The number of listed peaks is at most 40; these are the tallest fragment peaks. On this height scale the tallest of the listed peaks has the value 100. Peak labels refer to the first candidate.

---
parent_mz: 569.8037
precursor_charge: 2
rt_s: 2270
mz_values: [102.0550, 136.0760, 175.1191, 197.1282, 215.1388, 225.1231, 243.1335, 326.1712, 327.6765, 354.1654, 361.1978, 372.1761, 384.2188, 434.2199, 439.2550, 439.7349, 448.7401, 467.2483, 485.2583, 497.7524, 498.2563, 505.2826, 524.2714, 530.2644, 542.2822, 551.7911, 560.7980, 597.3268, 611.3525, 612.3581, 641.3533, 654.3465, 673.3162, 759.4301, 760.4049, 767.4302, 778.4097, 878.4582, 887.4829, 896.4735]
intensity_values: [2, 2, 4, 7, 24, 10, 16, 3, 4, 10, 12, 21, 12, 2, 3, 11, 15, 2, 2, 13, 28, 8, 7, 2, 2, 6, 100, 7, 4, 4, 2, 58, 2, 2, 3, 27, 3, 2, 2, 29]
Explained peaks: precursor-H2O++ 560.80; y5 654.35; y7 896.47; y3 498.26; y6 767.43; a2 215.14; b3 372.18; b2 243.13; y7++ 448.74; y6++ 384.22; y2 361.20; y7-H2O++ 439.73; b2-H2O 225.12; b3-H2O 354.17; y8++ 505.28; y4 597.33; b5-H2O 524.27; y5++ 327.68; y1 175.12; b7-H2O 760.40; b7 778.41; b4-H2O 467.25; a1 102.06; b5 542.28; y7-H2O 878.46; b4 485.26; b6 641.35
Sequence: ELEIGVHWR
Est. probability: 0.99
Mods: none
Molecular formula: C52H79N15O14
Theoretical neutral mass: 1137.5931 Da
Precursor mass error: -0.2 ppm
Bonds covered: 8 of 8
Order not shown by the fragments: none

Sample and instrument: Sample details: run type: standard. Fragmentation technique: HCD. Origin: chemical peptide synthesis.